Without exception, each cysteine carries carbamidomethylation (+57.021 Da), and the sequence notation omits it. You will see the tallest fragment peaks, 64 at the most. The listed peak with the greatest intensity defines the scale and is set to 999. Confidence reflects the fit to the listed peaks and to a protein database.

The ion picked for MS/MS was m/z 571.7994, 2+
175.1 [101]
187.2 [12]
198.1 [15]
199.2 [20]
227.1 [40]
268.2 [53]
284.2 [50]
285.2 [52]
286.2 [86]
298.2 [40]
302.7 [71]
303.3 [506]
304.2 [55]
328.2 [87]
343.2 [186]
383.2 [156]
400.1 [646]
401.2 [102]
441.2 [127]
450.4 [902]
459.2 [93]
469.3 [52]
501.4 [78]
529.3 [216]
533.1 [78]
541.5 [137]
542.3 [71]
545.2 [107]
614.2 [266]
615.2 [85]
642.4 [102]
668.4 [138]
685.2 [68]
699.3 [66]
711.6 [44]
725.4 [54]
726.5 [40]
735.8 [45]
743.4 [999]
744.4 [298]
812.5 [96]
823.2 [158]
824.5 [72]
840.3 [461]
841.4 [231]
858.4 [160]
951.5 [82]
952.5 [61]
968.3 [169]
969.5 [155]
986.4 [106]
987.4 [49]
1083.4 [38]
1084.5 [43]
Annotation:
y1 175.1
b2-NH3 268.2
y3-NH3 286.2
y3 303.3
b3-NH3 383.2
b3 400.1
b3+i 401.2
b4 501.4
y5 529.3
b5 614.2
b5+i 615.2
y6 642.4
y7-H2O 725.4
y7 743.4
y7+i 744.4
a7 812.5
b7-NH3 823.2
b7 840.3
b7+i 841.4
y8 858.4
b9-NH3 951.5
b9-NH3+i 952.5
b9 968.3
y9 986.4
y9+i 987.4
Candidate peptides:
* RQDTLPEAGR, probability 99%
Modifications: none | Elemental formula: C46H79N17O17 | Theoretical neutral mass: 1141.5840 Da | Precursor error: +0.2 ppm | Matched intensity: 65% | Bonds covered: 7 of 9 | Protein: E3 ubiquitin-protein ligase RNF26 (RNF26, Q9BY78) | Protein positions: 324-333 | Observed mass: 1141.584 Da | Order not shown by the fragments: P6-E7, A8-G9

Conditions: Species of origin: Homo sapiens. Sample details: material: gel band from GST pull-down; extract: in-gel tryptic digest of silver-stained SDS-PAGE band. Proteolytic enzyme: trypsin. Fragmentation: CID; instrument: LTQ FT Ultra. Fragment masses are of low resolution, good to about 0.5 m/z.